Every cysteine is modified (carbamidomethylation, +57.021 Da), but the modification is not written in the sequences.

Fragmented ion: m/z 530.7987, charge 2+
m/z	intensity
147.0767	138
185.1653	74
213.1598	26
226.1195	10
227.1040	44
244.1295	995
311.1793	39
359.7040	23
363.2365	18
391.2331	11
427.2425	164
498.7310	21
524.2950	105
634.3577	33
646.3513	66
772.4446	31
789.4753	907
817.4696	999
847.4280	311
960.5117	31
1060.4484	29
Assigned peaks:
147.0767 y1
244.1295 y2
634.3577 y6
427.2425 b4
524.2950 b5
311.1793 b6^2
359.7040 b7^2
817.4696 b8
226.1195 y2-H2O
227.1040 y2-NH3
789.4753 a8
391.2331 internal-PPPV
Proposed peptide: RAAQPPPVPQ (confidence 99%)
PTMs: none; Molecular formula: C47H77N15O13; Monoisotopic mass: 1059.5825 Da; Precursor error: +0.3 ppm; Matched intensity: 85%; Bond coverage: 6 of 9; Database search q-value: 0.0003; Protein match: Insulin-like growth factor 2 mRNA-binding protein 1 isoform X1 (LOC113494044, A0A7E5VI30); Taxon: Trichoplusia ni; Precursor neutral mass: 1059.583 Da; Order not shown by the fragments: R1-Q4

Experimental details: Organisms in this study: Spodoptera frugiperda and Trichoplusia ni. The sample: strain: High Five; material: cells; extract: tryptic peptides, high pH reversed-phase prefractionated; method: MaxQuant Andromeda peak list, HCD FTMS. The digesting enzyme was trypsin. The peak lists were processed by MaxQuant, which moves fragments of known charge to their 1+ m/z.